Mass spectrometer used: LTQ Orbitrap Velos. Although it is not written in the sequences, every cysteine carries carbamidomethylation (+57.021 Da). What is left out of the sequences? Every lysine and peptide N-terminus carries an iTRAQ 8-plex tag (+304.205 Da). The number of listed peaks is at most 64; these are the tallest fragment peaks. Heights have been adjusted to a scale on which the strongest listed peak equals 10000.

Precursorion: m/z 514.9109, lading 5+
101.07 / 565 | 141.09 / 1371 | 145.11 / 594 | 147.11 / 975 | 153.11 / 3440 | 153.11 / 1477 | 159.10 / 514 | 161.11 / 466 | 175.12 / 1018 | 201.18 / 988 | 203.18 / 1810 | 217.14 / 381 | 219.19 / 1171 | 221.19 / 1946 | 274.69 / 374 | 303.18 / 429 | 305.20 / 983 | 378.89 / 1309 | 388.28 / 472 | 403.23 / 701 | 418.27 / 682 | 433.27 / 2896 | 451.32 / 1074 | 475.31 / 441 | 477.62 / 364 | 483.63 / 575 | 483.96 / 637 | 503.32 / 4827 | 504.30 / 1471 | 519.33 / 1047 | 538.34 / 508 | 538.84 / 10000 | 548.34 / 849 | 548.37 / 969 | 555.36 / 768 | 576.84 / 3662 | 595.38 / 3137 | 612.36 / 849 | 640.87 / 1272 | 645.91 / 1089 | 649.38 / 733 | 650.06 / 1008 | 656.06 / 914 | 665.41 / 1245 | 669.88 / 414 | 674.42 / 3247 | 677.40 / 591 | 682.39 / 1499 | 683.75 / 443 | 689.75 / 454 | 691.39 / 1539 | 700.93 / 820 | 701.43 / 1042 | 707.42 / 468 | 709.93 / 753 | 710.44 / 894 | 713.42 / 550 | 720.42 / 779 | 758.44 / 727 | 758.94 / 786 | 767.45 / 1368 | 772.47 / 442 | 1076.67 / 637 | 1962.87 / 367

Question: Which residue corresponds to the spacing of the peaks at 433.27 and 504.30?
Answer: The step is 71.03; alanine (A) has residue mass 71.04 and matches it.

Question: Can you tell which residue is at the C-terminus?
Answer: R, arginine.

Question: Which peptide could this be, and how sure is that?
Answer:
1) QATKDAGTIAGLKVER (0.99)

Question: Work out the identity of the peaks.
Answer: 175.12 [y1 +R]; 403.23 [y3 +VE]; 418.27 [y4(2+) +K]; 503.32 [y6(2+) +GL]; 1076.67 [y7 +A]; 538.84 [y7(2+)]; 595.38 [y8(2+) +I]; 645.91 [y9(2+) +T]; 674.42 [y10(2+) +G]; 709.93 [y11(2+) +A]; 767.45 [y12(2+) +D]; 656.06 [y13(3+) +K]; 689.75 [y14(3+) +T]; 713.42 [y15(3+) +A]; 433.27 [b1 +Q]; 504.30 [b2 +A]; 519.33 [b4(2+) +TK]; 576.84 [b5(2+) +D]; 612.36 [b6(2+) +A]; 640.87 [b7(2+) +G]; 691.39 [b8(2+) +T]; 665.41 [y10-H2O(2+)]; 700.93 [y11-H2O(2+)]; 701.43 [y11-NH3(2+)]; 758.44 [y12-H2O(2+)]; 758.94 [y12-NH3(2+)]; 682.39 [b8-H2O(2+)]; 548.34 [int KD]; 649.38 [int TKD]; 720.42 [int ATKD]; 101.07 [imm(Q)]; 710.44 [y11(2+) M+1]